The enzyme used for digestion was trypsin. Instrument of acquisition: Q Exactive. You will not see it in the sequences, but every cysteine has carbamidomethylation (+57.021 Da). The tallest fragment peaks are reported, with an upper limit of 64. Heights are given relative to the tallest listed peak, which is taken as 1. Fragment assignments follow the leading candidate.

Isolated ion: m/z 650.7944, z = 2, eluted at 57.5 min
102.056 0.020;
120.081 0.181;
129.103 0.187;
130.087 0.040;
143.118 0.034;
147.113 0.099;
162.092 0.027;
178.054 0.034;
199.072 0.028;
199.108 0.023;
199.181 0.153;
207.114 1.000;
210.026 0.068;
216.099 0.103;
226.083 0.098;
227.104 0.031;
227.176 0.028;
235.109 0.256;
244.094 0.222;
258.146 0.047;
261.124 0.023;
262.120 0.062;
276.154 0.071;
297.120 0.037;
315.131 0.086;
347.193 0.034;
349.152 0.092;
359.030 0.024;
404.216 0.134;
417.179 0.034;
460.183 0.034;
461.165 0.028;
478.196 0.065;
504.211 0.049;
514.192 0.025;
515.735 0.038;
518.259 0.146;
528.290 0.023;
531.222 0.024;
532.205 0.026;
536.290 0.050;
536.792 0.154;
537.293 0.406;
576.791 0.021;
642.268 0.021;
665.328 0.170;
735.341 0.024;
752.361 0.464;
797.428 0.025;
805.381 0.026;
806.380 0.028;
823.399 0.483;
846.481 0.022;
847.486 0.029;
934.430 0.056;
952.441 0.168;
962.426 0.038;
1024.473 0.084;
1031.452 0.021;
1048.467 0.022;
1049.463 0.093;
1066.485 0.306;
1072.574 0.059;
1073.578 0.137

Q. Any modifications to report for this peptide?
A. No, nothing to report.

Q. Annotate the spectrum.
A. 102.056: Imm-E, 120.081: Imm-F, 129.103: y1-H2O, 130.087: y1-NH3, 147.113: y1, 207.114: a2, 216.099: internal NE-CO, 226.083: internal NE-H2O, 235.109: b2, 244.094: internal NE, 258.146: y2-H2O, 262.120: internal FN, 276.154: y2, 297.120: internal NEA-H2O, 315.131: internal NEA, 347.193: y3, 349.152: b3, 404.216: y4, 460.183: b4-H2O, 461.165: b4-NH3, 478.196: b4, 518.259: y5, 531.222: b5-H2O, 532.205: b5-NH3, 665.328: y6, 735.341: y7-NH3, 752.361: y7, 805.381: y8-H2O, 823.399: y8, 934.430: y9-H2O, 952.441: y9, 1048.467: y10-H2O, 1049.463: y10-NH3, 1066.485: y10

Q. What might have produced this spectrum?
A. SFNEASFNGAEK 99%

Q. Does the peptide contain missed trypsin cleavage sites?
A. Zero.

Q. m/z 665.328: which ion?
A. What appears at m/z 665.328 is y6, namely the last 6 residues (FNGAEK), charge 1+.